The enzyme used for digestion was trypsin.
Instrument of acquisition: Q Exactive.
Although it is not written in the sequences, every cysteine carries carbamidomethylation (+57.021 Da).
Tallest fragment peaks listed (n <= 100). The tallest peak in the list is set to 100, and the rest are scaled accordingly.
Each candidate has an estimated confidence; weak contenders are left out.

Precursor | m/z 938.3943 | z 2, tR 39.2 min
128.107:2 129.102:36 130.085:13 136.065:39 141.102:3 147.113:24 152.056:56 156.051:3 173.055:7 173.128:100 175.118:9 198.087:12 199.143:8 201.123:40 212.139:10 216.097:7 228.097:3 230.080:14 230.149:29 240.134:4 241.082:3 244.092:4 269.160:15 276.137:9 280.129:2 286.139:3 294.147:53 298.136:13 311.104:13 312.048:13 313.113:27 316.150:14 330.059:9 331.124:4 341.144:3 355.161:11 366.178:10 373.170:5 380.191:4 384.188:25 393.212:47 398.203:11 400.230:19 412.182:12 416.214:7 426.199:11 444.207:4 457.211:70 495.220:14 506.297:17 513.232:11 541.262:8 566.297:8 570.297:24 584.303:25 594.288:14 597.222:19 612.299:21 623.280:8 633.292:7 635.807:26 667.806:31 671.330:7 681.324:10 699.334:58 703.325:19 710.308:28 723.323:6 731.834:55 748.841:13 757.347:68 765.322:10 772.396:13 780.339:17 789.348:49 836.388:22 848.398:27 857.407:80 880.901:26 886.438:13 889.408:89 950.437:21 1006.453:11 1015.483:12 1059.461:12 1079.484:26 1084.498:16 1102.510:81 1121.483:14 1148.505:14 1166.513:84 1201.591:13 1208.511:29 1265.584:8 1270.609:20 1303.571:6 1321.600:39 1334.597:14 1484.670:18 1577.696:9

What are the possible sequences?
SLDGAS[+79.9663]VSENHEIYM[+15.9949]K
Match confidence: 99%
Lower-ranked matches: none

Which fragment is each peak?
y1-H2O 129.102, y1-NH3 130.085, y1 147.113, int DG 173.055, a2 173.128, b2 201.123, int EN-CO 216.097, y2-CH4SO 230.149, int EN 244.092, y2-H2O 276.137, int LDG 286.139, y2 294.147, b3-H2O 298.136, int YM[+15.9949] 311.104, int SEN-H2O 313.113, b3 316.150, int SEN 331.124, b4-H2O 355.161, b4 373.170, int HEI 380.191, y3-CH4SO 393.212, a5 416.214, b5-H2O 426.199, b5 444.207, y3 457.211, y4-CH4SO 506.297, b6-H3PO4 513.232, y4 570.297, b7-H3PO4 612.299, y10++ 633.292, y11-H3PO4++ 667.806, y5-H2O 681.324, y5 699.334, y12-H3PO4++ 703.325, y13-H3PO4++ 731.834, y6-CH4SO 772.396, y14-H3PO4++ 789.348, y6 836.388, y7-CH4SO 886.438, parent-H3PO4++ 889.408, y7 950.437, y8-CH4SO 1015.483, y8 1079.484, y9-CH4SO 1102.510, y9-H2O 1148.505, y9 1166.513, b12-H3PO4 1208.511, y10 1265.584, b13-H3PO4 1321.600, y11-H3PO4 1334.597, b14-H3PO4 1484.670, y14-H3PO4 1577.696